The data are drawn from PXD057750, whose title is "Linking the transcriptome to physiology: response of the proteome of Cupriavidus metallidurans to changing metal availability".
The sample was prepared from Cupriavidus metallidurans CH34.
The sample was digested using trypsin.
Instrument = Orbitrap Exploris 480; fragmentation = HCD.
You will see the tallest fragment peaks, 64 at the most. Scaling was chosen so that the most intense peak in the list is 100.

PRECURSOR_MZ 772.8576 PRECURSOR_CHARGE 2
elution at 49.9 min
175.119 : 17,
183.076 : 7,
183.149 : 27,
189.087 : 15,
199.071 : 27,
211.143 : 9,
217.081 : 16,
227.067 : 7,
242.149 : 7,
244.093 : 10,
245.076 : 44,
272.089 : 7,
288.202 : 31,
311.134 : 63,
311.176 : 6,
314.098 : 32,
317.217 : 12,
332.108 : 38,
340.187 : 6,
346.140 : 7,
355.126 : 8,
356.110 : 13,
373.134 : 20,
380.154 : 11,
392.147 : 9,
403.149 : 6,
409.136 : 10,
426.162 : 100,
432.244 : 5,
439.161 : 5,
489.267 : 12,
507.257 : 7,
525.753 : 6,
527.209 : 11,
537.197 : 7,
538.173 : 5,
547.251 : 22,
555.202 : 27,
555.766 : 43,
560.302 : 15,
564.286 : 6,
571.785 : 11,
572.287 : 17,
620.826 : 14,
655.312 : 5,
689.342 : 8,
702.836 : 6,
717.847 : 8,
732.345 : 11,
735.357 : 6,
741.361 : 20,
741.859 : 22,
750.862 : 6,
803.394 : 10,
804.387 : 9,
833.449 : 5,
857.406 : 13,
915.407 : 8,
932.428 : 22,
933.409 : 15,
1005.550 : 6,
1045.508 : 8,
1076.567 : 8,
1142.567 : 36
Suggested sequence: DTDAPIENEAGN(+0.98)GLK (prob. 99%)
Mods: deamidation on N12
Elemental formula: C63H101N17O28
Calculated mass: 1543.7002 Da
Error: +0.3 ppm
Share of listed intensity explained: 32%
Cleavages seen: 11 of 14
Source protein: Peptidyl-prolyl cis-trans isomerase (ppiB, Q1LPF8)
Organism: Cupriavidus metallidurans
Order not fixed by the main ion series: D1-T2, G13-K15
Annotated peaks:
175.119 : 17 "?",
183.076 : 7 "?",
183.149 : 27 "?",
189.087 : 15 "a2",
199.071 : 27 "b2-H2O",
211.143 : 9 "?",
217.081 : 16 "b2",
227.067 : 7 "?",
242.149 : 7 "?",
244.093 : 10 "int AGN(+0.98)",
245.076 : 44 "?",
272.089 : 7 "?",
288.202 : 31 "?",
311.134 : 63 "?",
311.176 : 6 "?",
314.098 : 32 "b3-H2O",
317.217 : 12 "y3",
332.108 : 38 "b3",
340.187 : 6 "int PIE",
346.140 : 7 "?",
355.126 : 8 "int ENE-H2O",
356.110 : 13 "?",
373.134 : 20 "int ENE",
380.154 : 11 "?",
392.147 : 9 "?",
403.149 : 6 "b4",
409.136 : 10 "?",
426.162 : 100 "?",
432.244 : 5 "y4",
439.161 : 5 "?",
489.267 : 12 "y5",
507.257 : 7 "?",
525.753 : 6 "?",
527.209 : 11 "?",
537.197 : 7 "?",
538.173 : 5 "?",
547.251 : 22 "?",
555.202 : 27 "?",
555.766 : 43 "?",
560.302 : 15 "y6",
564.286 : 6 "?",
571.785 : 11 "y11(2+)",
572.287 : 17 "?",
620.826 : 14 "?",
655.312 : 5 "?",
689.342 : 8 "y7",
702.836 : 6 "?",
717.847 : 8 "?",
732.345 : 11 "?",
735.357 : 6 "?",
741.361 : 20 "?",
741.859 : 22 "?",
750.862 : 6 "?",
803.394 : 10 "y8",
804.387 : 9 "?",
833.449 : 5 "?",
857.406 : 13 "?",
915.407 : 8 "y9-NH3",
932.428 : 22 "y9",
933.409 : 15 "?",
1005.550 : 6 "?",
1045.508 : 8 "y10",
1076.567 : 8 "?",
1142.567 : 36 "y11"